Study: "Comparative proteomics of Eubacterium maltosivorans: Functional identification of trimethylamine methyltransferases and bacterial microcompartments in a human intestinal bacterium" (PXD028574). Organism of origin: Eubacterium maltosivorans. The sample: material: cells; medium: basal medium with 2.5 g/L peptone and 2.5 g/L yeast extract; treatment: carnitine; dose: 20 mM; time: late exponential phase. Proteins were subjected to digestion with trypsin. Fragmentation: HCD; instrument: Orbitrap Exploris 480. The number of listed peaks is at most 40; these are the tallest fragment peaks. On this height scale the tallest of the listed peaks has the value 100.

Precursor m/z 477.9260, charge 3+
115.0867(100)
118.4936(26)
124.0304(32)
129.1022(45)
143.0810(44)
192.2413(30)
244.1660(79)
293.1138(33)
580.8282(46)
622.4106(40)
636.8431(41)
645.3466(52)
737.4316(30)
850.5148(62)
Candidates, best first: {"AAEYFIDKLHPK": "99%"}
PTMs: none
Calculated monoisotopic mass: 1430.7558 Da
Precursor error: +0.3 ppm
Intensity explained: 80%
Cleavages seen: 6 of 11
Protein's organism: Eubacterium maltosivorans
Neutral mass: 1430.756 Da
Residues the ladder does not order: Y4-F5, K8-H10, P11-K12
Annotated peaks:
115.0867(100) "a2"
118.4936(26) "?"
124.0304(32) "?"
129.1022(45) "y1-H2O"
143.0810(44) "b2"
192.2413(30) "?"
244.1660(79) "y2"
293.1138(33) "EY internal"
580.8282(46) "y9^2+"
622.4106(40) "y5"
636.8431(41) "?"
645.3466(52) "y10^2+"
737.4316(30) "y6"
850.5148(62) "y7"